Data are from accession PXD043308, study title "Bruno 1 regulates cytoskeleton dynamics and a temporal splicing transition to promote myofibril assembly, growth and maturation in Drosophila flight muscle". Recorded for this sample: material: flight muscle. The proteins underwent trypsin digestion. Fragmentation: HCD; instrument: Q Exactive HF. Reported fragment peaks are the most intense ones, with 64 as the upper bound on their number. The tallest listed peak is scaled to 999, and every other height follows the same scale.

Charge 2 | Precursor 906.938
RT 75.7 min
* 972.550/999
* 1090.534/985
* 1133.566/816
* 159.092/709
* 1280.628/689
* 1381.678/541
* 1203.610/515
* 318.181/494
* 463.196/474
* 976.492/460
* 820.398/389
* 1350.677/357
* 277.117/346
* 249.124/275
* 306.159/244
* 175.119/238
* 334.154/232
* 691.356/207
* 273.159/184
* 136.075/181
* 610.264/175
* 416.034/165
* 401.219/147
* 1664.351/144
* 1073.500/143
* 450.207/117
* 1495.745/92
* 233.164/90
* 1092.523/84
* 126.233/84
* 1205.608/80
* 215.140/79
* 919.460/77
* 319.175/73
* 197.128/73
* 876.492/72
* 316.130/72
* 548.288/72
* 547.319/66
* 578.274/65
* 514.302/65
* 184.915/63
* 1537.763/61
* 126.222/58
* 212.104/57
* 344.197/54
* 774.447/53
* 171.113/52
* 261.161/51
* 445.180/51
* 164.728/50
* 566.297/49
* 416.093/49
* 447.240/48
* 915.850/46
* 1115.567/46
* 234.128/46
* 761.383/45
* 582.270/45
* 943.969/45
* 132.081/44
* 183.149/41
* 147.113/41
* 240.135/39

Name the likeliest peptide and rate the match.
FEWFINGVELQMGSR (very strong, 99%)

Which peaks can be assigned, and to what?
Imm-W	159.09
y1	175.12
int FI-28	233.16
a2	249.12
int FI	261.16
b2	277.12
int WF-28	306.16
int EW	316.13
y3	319.18
int WF	334.15
b3-18	445.18
int WFI	447.24
y4	450.21
b3	463.20
y5	578.27
a4	582.27
b4	610.26
y6	691.36
y7	820.40
y8	919.46
y9	976.49
y10-17	1073.50
y10	1090.53
y11	1203.61
y12	1350.68